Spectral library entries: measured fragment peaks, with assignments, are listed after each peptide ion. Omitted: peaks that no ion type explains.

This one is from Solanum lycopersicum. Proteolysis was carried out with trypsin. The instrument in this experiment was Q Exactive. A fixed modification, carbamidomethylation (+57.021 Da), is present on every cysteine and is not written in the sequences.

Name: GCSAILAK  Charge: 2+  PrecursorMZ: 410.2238
129.10 <100> = y1-H2O+
130.09 <47> = y1-NH3+
133.04 <13> = imm. C(cam)
147.11 <69> = y1+
190.06 <17> = a2+
201.12 <65> = y2-NH3+
218.06 <17> = b2+
218.15 <64> = y2+
272.16 <80> = int. SAI
298.21 <11> = int. AIL
331.24 <69> = y3+
385.24 <15> = int. SAIL
444.32 <17> = y4+
515.36 <17> = y5+
602.39 <60> = y6+
Estimated probability: 99%